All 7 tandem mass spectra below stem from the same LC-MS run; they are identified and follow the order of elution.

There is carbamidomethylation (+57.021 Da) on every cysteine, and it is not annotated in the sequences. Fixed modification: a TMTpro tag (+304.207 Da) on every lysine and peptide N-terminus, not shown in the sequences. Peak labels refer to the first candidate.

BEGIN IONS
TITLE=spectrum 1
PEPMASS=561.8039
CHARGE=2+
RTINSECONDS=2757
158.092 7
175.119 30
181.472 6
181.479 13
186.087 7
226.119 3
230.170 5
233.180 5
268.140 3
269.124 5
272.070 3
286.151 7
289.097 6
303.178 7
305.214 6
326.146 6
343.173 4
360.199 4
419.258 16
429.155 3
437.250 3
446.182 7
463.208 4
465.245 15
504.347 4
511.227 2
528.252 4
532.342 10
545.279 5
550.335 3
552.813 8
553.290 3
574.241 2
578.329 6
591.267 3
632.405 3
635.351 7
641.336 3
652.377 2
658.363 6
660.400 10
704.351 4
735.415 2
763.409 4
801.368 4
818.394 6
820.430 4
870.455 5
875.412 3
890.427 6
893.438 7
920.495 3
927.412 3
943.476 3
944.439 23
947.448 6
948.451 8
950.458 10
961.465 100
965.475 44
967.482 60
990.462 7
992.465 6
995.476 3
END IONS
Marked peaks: 158.09 = y1-17 | 175.12 = y1 | 286.15 = y2-17 | 303.18 = y2 | 305.21 = tag ion | 343.17 = y3-17 | 360.20 = y3 | 437.25 = a1 | 465.25 = b1 | 528.25 = y5-17 | 545.28 = y5 | 550.34 = a2 | 553.29 = parent-17^2 | 578.33 = b2 | 635.35 = b3 | 641.34 = y6-17 | 658.36 = y6 | 735.42 = a4 | 763.41 = b4 | 820.43 = b5
Top hit: CIGQGQR
Certainty: 99%
Mods: only the fixed ones | Share of listed intensity explained: 23% | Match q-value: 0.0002

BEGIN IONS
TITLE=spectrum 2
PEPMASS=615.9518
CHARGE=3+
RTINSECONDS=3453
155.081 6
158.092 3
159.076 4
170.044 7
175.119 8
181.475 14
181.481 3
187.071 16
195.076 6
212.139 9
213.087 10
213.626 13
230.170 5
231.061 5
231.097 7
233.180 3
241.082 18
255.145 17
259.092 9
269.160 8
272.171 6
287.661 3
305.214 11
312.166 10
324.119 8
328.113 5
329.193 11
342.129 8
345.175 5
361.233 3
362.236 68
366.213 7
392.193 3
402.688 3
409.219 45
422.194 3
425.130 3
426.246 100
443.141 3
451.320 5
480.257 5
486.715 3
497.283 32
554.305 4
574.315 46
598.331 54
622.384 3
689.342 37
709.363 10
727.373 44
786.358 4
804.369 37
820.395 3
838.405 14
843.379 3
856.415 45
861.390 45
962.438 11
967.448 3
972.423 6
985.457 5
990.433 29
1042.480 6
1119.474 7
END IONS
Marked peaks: 155.08 = internal-PG | 158.09 = y1-17 | 159.08 = internal-GE-28 | 175.12 = y1 | 187.07 = internal-GE | 213.09 = internal-PD | 213.63 = y4^2 | 231.06 = internal-DD | 231.10 = internal-ET | 241.08 = internal-EE-18 | 255.15 = y2-17 | 259.09 = internal-EE | 272.17 = y2 | 305.21 = tag ion | 312.17 = y3-17 | 328.11 = internal-PDD | 329.19 = y3 | 362.24 = b1 | 409.22 = y4-17 | 426.25 = y4 | 443.14 = internal-PDDD | 480.26 = y5-17 | 497.28 = y5 | 574.32 = b3 | 598.33 = y6 | 689.34 = b4 | 709.36 = y7-18 | 727.37 = y7 | 786.36 = b5-18 | 804.37 = b5 | 838.41 = y8-18 | 843.38 = b6-18 | 856.42 = y8 | 861.39 = b6 | 962.44 = a7 | 967.45 = y9-18 | 972.42 = b7-18 | 985.46 = y9 | 990.43 = b7 | 1042.48 = y10 | 1119.47 = b8
Top hit: GPDDDGEEETAPGPR
Certainty: 99%
Mods: only the fixed ones | Share of listed intensity explained: 87% | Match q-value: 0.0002 | Organism: Mus musculus

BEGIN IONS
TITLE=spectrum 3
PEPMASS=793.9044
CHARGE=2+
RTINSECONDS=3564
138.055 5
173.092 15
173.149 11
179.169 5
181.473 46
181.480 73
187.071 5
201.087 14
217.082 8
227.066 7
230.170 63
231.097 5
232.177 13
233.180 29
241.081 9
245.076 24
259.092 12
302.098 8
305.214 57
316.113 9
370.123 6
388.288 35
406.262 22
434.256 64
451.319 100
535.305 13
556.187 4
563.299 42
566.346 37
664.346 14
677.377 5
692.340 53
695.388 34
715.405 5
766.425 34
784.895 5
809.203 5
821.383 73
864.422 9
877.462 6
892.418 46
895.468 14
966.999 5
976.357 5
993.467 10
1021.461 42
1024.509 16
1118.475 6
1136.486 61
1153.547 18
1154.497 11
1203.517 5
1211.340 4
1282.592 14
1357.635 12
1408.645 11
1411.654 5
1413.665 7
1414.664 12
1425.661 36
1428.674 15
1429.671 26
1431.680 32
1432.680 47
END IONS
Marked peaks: 173.09 = internal-EA-28 | 201.09 = internal-EA | 217.08 = internal-ED-28 | 227.07 = internal-ED-18 | 231.10 = internal-EE-28 | 241.08 = internal-EE-18 | 245.08 = internal-ED | 259.09 = internal-EE | 305.21 = tag ion | 316.11 = internal-AED | 406.26 = a1 | 434.26 = b1 | 451.32 = y1 | 535.31 = a2 | 563.30 = b2 | 566.35 = y2 | 664.35 = a3 | 677.38 = y3-18 | 692.34 = b3 | 695.39 = y3 | 766.43 = y4 | 784.90 = parent-18^2 | 821.38 = b4 | 864.42 = a5 | 877.46 = y5-18 | 892.42 = b5 | 895.47 = y5 | 993.47 = a6 | 1021.46 = b6 | 1024.51 = y6 | 1118.48 = b7-18 | 1136.49 = b7 | 1153.55 = y7
Top hit: EEEEAEDK
Certainty: 99%
Mods: only the fixed ones | Share of listed intensity explained: 61% | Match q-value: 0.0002

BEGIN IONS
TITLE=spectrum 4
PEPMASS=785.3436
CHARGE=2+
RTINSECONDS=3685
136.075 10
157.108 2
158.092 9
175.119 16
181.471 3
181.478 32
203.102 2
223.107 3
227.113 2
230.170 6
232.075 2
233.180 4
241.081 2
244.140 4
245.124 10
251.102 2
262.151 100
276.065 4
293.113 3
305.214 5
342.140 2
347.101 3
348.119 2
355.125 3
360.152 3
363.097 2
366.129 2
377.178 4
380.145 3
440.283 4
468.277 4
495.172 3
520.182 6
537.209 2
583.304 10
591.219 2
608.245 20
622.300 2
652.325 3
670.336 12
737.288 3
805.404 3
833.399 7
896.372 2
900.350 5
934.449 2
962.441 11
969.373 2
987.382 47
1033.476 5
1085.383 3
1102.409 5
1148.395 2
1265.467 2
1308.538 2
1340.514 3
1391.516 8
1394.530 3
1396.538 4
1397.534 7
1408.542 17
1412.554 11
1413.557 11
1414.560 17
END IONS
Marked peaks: 136.08 = imm Y | 157.11 = y1-18 | 158.09 = y1-17 | 175.12 = y1 | 223.11 = internal-SY-28 | 232.08 = internal-AC | 244.14 = y2-18 | 245.12 = y2-17 | 251.10 = internal-SY | 262.15 = y2 | 276.07 = internal-CD | 293.11 = internal-YE | 305.21 = tag ion | 347.10 = internal-ACD | 348.12 = internal-DSY-18 | 360.15 = y3-17 | 363.10 = internal-CDS | 366.13 = internal-DSY | 377.18 = y3 | 380.15 = internal-SYE | 440.28 = a1 | 468.28 = b1 | 495.17 = internal-DSYE | 520.18 = y4-17 | 537.21 = y4 | 583.30 = b2 | 591.22 = y5-17 | 608.25 = y5 | 652.33 = b3-18 | 670.34 = b3 | 737.29 = y6 | 805.40 = a4 | 833.40 = b4 | 900.35 = y7 | 934.45 = a5 | 962.44 = b5 | 969.37 = y8-18 | 987.38 = y8 | 1033.48 = b6 | 1085.38 = y9-17 | 1102.41 = y9 | 1308.54 = b8
Top hit: YDSYEACDSR
Certainty: 99%
Mods: only the fixed ones | Share of listed intensity explained: 71% | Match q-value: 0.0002 | Organism: Mus musculus

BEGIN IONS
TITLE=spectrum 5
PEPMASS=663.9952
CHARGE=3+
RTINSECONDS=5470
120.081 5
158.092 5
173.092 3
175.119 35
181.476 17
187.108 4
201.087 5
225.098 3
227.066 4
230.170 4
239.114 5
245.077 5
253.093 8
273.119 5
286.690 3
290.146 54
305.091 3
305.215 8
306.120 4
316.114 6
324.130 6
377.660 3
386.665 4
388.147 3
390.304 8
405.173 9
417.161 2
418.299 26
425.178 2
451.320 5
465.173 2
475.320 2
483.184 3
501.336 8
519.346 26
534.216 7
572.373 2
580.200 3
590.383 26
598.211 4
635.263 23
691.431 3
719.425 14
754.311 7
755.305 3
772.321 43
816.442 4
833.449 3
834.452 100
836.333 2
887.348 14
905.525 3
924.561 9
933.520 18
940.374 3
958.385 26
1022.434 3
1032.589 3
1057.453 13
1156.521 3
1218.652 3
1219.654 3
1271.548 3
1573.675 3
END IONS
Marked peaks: 158.09 = y1-17 | 173.09 = internal-TA | 175.12 = y1 | 201.09 = internal-AE | 225.10 = internal-DH-28 | 227.07 = internal-ED-18 | 239.11 = internal-HT | 245.08 = internal-ED | 253.09 = internal-DH | 273.12 = y2-17 | 290.15 = y2 | 305.22 = tag ion | 316.11 = internal-AED | 324.13 = internal-ADH | 377.66 = y6-18^2 | 386.67 = y6^2 | 388.15 = y3-17 | 390.30 = a1 | 405.17 = y3 | 417.16 = internal-TAED | 418.30 = b1 | 425.18 = internal-ADHT | 483.18 = internal-DHTE | 501.34 = b2-18 | 519.35 = b2 | 534.22 = y4 | 572.37 = b3-18 | 590.38 = b3 | 635.26 = y5 | 691.43 = a4 | 719.43 = b4 | 754.31 = y6-18 | 772.32 = y6 | 816.44 = b5-18 | 834.45 = b5 | 887.35 = y7 | 905.53 = a6 | 933.52 = b6 | 940.37 = y8-18 | 958.39 = y8 | 1032.59 = b7 | 1057.45 = y9 | 1156.52 = y10 | 1218.65 = b9 | 1219.65 = b9 iso1 | 1271.55 = y11
Top hit: LTAEDVVADHTEDDR
Certainty: 99%
Mods: only the fixed ones | Share of listed intensity explained: 88% | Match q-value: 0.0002 | Organism: Mus musculus

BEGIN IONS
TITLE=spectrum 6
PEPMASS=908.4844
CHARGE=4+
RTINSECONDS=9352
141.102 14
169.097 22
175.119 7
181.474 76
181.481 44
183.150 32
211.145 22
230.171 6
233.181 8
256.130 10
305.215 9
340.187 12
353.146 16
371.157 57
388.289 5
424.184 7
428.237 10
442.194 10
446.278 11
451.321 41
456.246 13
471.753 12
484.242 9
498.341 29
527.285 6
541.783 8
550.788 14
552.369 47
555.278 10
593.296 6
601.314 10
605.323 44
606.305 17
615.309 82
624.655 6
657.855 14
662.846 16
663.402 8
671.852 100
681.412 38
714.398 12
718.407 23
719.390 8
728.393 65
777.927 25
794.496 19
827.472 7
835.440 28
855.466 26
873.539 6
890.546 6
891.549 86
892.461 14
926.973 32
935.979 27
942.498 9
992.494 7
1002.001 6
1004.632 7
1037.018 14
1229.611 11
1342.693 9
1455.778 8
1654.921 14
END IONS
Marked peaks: 141.10 = internal-AP-28 | 169.10 = internal-AP | 183.15 = internal-LP-28 | 211.15 = internal-LP | 256.13 = internal-PAS | 305.22 = tag ion | 340.19 = internal-PLE | 371.16 = internal-PASD | 428.24 = b5^2 | 446.28 = y5^2 | 451.32 = y1 | 471.75 = b6^2 | 484.24 = internal-PASDL | 541.78 = b8-18^2 | 550.79 = b8^2 | 552.37 = y2 | 555.28 = internal-PASDLA | 605.32 = b3 | 606.31 = b9-18^2 | 615.31 = b9^2 | 662.85 = b10-18^2 | 663.40 = y3-18 | 671.85 = b10^2 | 681.41 = y3 | 718.41 = b4 | 719.39 = b11-18^2 | 728.39 = b11^2 | 777.93 = b12^2 | 794.50 = y4 | 827.47 = a5 | 835.44 = b13^2 | 855.47 = b5 | 873.54 = y5-18 | 891.55 = y5 | 892.46 = b14^2 | 926.97 = b15-18^2 | 935.98 = b15^2 | 942.50 = b6 | 992.49 = b16-18^2 | 1004.63 = y6 | 1037.02 = b17^2 | 1229.61 = b9 | 1342.69 = b10 | 1455.78 = b11
Top hit: NADLHSGTELIVDNSMAPASDLALPLETK
Certainty: 99%
Mods: only the fixed ones | Share of listed intensity explained: 78% | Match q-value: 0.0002 | Organism: Mus musculus

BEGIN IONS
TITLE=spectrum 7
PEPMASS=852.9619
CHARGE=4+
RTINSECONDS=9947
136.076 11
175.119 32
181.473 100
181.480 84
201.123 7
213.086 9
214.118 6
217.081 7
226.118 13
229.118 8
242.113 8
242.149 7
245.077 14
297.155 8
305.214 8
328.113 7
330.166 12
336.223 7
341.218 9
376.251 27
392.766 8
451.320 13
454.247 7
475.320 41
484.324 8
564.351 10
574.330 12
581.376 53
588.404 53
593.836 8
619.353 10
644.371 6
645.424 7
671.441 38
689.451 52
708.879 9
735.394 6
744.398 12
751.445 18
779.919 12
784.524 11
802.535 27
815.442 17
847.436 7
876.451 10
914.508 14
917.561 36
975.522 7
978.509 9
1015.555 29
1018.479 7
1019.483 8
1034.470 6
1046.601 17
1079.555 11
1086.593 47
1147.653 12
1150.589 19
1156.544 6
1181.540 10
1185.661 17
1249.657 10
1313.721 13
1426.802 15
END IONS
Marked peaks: 136.08 = imm Y | 175.12 = y1 | 201.12 = internal-TV | 214.12 = internal-AAA | 217.08 = internal-DE-28 | 229.12 = internal-ID | 242.15 = internal-LQ | 245.08 = internal-DE | 305.21 = tag ion | 330.17 = internal-TID | 341.22 = internal-VLQ | 376.25 = b1 | 475.32 = b2 | 484.32 = y4 | 564.35 = y5-17 | 581.38 = y5 | 588.40 = b3 | 671.44 = b4-18 | 689.45 = b4 | 751.45 = y7-64 | 784.52 = b5-18 | 802.54 = b5 | 815.44 = y7 | 914.51 = y8-64 | 917.56 = b6 | 978.51 = y8 | 1015.56 = y9-64 | 1046.60 = b7 | 1079.56 = y9 | 1086.59 = y10-64 | 1147.65 = b8 | 1150.59 = y10 | 1185.66 = y11-64 | 1249.66 = y11 | 1313.72 = y12-64 | 1426.80 = y13-64
Top hit: AVLTIDETGTEAAAATVLQVATYSM[+15.9949]PPIVR
Certainty: 99%
Mods: oxidation on M25 | Share of listed intensity explained: 64% | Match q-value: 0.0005 | Organism: Mus musculus

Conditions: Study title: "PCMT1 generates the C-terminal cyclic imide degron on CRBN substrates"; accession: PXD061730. Organisms in this study: Homo sapiens and Mus musculus. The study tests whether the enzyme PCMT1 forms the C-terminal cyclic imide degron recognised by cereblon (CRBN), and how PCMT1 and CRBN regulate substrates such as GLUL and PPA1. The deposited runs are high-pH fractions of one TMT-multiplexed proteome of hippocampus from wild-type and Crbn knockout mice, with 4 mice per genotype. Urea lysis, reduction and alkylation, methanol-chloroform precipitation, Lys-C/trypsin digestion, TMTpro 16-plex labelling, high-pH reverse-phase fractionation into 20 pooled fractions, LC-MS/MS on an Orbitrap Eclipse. Experimental condition: run type: fraction series; material: hippocampus; tmt channels: wild type and Crbn knockout mice (4 each); fraction: 4. The sample was digested using trypsin. Mass spectrometer Orbitrap Eclipse, fragmentation HCD.